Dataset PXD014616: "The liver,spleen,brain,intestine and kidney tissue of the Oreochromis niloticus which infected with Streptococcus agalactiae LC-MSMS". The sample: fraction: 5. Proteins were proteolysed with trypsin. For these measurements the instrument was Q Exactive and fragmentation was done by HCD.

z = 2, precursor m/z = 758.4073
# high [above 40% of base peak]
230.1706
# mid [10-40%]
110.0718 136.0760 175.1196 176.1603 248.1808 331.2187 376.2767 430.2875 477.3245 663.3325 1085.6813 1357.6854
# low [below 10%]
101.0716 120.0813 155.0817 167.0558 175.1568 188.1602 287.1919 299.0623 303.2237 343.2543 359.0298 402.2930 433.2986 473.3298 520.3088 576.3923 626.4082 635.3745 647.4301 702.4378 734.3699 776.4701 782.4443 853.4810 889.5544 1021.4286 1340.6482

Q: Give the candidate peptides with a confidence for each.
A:
- [+229.1629]-GNFDAFMQK[+229.1629] | 99%

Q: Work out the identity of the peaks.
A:
101.0716  imm. Q
120.0813  imm. F
230.1706  cleaved tag
287.1919  b1+
376.2767  y1+
520.3088  a3+
635.3745  y3+
663.3325  b4+
734.3699  b5+
782.4443  y4+
853.4810  y5+

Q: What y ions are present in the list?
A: y1, y3, y4 and y5.

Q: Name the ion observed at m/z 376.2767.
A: The identity of the m/z 376.2767 peak is y1+: the last residue (K), charge 1+.

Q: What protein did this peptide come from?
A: glutamine--fructose-6-phosphate transaminase (isomerizing) (GFPT2, A0A669F9K3), residues 314 to 322.

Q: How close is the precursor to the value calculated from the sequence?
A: Error +2.8 ppm vs. calculated m/z 758.4051.